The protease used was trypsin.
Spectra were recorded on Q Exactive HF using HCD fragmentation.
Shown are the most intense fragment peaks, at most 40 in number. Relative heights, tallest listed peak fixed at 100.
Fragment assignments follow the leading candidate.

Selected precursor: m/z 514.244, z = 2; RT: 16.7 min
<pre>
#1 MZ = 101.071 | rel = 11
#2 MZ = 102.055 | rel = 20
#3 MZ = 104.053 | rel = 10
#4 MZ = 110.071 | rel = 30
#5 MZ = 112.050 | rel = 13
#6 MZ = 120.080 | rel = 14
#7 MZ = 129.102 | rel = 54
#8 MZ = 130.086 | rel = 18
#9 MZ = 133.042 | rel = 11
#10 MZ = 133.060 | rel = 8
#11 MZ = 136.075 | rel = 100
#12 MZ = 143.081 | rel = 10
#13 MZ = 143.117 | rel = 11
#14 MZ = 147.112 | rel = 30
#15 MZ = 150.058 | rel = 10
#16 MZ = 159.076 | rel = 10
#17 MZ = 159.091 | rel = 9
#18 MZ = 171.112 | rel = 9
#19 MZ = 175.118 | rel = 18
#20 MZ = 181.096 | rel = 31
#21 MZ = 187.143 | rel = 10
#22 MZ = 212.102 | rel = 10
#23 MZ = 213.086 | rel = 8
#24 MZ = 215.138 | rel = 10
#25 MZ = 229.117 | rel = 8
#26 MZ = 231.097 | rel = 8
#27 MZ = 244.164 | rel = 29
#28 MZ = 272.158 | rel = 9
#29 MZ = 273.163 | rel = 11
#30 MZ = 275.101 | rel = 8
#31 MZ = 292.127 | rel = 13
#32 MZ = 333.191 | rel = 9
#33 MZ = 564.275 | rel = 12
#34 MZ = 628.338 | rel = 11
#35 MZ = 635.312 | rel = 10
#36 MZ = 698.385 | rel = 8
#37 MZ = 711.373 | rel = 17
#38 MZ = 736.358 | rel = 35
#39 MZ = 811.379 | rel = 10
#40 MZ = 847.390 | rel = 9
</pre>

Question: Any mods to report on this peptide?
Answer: No modification to report.

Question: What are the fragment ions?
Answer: 147.112 is y1, 333.191 is y2, 564.275 is y5, 635.312 is y6, 736.358 is y7, 292.127 is b2, 129.102 is y1-18, 130.086 is y1-17, 847.390 is y8-17, 275.101 is b2-17, 101.071 is immonium Q, 136.075 is immonium Y, 159.091 is immonium W

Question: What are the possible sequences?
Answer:
1. YQTASGSWK (near certain)

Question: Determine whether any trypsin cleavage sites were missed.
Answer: No missed sites.

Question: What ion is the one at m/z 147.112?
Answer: m/z 147.112 is due to y1, that is, the last residue (K), charge 1+.

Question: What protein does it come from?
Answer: Chymotrypsin-like elastase family member 2A (LOC116287656, A0A6P8HBZ9, Actinia tenebrosa), residues 240 to 248.